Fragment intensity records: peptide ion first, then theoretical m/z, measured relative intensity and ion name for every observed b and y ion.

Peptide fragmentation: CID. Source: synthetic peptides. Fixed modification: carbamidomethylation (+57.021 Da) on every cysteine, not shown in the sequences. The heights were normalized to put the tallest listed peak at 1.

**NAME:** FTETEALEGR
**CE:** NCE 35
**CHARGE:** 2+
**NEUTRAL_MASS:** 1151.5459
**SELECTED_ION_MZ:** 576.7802
"mass/charge","rel_int","annotation"
"175.119","0.01","y1"
"232.140","0.26","y2"
"249.123","0.24","b2"
"361.183","0.51","y3"
"378.166","0.08","b3"
"452.722","0.06","y8^2"
"474.267","0.46","y4"
"479.214","0.15","b4"
"503.246","0.06","y9^2"
"545.304","0.75","y5"
"608.256","0.21","b5"
"674.347","0.40","y6"
"679.293","0.16","b6"
"775.394","0.67","y7"
"792.377","0.19","b7"
"904.437","1.00","y8"
"921.420","0.19","b8"
"978.441","0.03","b9"
"1005.485","0.08","y9"

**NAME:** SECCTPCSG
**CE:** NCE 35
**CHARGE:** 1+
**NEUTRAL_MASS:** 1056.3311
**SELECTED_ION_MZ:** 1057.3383
"mass/charge","rel_int","annotation"
"323.102","0.01","y3"
"377.113","0.03","b3"
"420.155","1.00","y4"
"521.202","0.16","y5"
"638.191","0.35","b5"
"681.233","0.06","y6"
"735.244","0.02","b6"
"841.264","0.36","y7"
"895.274","0.18","b7"
"982.306","0.43","b8"

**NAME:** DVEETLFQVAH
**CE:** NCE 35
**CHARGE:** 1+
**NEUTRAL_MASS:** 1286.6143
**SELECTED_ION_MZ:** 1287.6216
"mass/charge","rel_int","annotation"
"454.241","0.08","y4"
"473.188","0.11","b4"
"574.235","0.12","b5"
"601.309","0.29","y5"
"687.320","0.39","b6"
"714.393","0.12","y6"
"815.441","0.26","y7"
"834.388","0.47","b7"
"944.484","0.42","y8"
"962.447","0.38","b8"
"1061.515","1.00","b9"
"1073.526","0.11","y9"
"1132.552","0.45","b10"
"1172.595","0.38","y10"

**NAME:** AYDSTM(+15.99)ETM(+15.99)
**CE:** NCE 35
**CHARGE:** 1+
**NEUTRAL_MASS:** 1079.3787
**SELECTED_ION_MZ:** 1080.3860
"mass/charge","rel_int","annotation"
"350.135","0.02","b3"
"396.144","0.04","y3"
"437.167","0.02","b4"
"538.214","0.04","b5"
"543.179","0.36","y4"
"644.227","0.31","y5"
"685.250","0.34","b6"
"731.259","0.33","y6"
"814.292","0.76","b7"
"846.286","0.41","y7"
"915.340","1.00","b8"
"1009.349","0.05","y8"